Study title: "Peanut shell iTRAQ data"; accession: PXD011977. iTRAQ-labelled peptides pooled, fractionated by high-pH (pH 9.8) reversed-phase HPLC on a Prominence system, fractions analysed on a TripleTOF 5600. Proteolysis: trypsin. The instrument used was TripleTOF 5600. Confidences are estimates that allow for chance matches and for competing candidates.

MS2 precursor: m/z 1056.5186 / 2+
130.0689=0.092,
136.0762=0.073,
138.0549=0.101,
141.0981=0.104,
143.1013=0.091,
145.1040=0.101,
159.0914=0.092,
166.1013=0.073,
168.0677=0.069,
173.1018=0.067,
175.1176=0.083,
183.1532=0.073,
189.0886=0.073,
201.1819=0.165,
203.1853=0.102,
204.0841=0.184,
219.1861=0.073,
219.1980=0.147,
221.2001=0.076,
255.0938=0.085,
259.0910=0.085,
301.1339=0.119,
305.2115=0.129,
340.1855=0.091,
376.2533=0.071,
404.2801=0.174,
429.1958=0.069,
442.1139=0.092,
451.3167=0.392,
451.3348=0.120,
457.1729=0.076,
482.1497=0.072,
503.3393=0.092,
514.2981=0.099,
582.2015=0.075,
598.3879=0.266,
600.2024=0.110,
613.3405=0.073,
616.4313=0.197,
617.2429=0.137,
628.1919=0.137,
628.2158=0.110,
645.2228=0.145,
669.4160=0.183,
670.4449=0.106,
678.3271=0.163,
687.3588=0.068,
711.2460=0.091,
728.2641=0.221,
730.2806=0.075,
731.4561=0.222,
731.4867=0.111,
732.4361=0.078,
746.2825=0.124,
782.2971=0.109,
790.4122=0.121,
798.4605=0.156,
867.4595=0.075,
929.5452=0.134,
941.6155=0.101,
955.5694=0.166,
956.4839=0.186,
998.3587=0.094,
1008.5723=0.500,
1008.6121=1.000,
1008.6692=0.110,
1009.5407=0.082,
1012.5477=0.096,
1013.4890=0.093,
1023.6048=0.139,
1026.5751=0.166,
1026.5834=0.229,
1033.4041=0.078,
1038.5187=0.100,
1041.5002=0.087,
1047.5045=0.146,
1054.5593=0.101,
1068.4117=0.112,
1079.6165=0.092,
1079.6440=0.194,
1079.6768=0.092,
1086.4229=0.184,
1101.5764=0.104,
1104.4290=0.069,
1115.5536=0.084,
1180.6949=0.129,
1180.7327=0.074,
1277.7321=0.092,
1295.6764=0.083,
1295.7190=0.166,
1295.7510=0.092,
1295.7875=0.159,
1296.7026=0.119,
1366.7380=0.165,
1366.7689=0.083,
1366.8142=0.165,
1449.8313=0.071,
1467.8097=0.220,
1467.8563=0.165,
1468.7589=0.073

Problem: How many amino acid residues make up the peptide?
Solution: 17 residues long.

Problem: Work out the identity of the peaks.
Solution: y6 at 1008.6121, y1 at 451.3167, y2 at 598.3879, b7-H2O at 728.2641, y11 at 1467.8097, y7 at 1079.6440, b11-H2O at 1086.4229, y3 at 669.4160, y9 at 1295.7190, y10 at 1366.7380, y4 at 798.4605, p-H2O++ at 1047.5045, b6 at 645.2228, b6-NH3 at 628.1919, y8 at 1180.6949, tag ion at 305.2115, b7 at 746.2825, imm(W) at 159.0914, b5-NH3 at 442.1139, PIE internal at 340.1855, b10 at 1033.4041, b11 at 1104.4290

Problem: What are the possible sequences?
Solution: GDGDNWTADTAPIEAFK[iTRAQ8plex]
Probability correct: 0.99

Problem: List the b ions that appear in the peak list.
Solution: b6, b7, b10 and b11.

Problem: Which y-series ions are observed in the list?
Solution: y1, y2, y3, y4, y6, y7, y8, y9, y10 and y11.

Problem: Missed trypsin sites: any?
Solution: No.

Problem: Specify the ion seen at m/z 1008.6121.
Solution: The annotation at m/z 1008.6121 is y6, which stands for the last 6 residues (PIEAFK), charge 1+.